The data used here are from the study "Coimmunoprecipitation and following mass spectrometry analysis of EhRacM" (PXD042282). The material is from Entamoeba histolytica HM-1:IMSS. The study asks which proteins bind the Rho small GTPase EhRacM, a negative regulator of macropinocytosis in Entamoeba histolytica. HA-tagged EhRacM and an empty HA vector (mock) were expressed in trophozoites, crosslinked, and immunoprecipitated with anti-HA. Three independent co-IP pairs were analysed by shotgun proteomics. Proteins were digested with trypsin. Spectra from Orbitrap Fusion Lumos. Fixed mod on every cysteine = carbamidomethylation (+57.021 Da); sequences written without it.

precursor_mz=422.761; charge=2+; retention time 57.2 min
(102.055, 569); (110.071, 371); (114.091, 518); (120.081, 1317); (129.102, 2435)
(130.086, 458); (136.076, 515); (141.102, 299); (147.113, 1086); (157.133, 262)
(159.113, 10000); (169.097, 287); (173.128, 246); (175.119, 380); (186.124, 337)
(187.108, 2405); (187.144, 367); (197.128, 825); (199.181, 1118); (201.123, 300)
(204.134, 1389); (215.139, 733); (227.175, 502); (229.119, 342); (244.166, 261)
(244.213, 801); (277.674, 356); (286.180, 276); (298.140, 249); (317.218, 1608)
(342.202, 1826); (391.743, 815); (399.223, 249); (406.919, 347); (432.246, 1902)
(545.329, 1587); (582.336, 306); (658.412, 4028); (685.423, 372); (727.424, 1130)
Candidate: SVLIDLGK
Reliability: 99%
Alternative assignments: none in contention
Modifications: none
Formula: C38H69N9O12
Monoisotopic mass: 843.5066 Da
Share of listed intensity explained: 74%
Protein: Chorein, putative (EHI_067970, C4LTZ3)
Taxon: Entamoeba histolytica
Order not fixed by the main ion series: S1-V2
Identified fragments:
mz,ion
147.113,y1
204.134,y2
317.218,y3
432.246,y4
545.329,y5
658.412,y6
187.108,b2
129.102,y1-H2O
130.086,y1-NH3
186.124,y2-H2O
169.097,b2-H2O
159.113,a2
199.181,LI-CO internal
201.123,ID-CO internal
227.175,LI internal
229.119,ID internal
342.202,LID internal
399.223,IDLG internal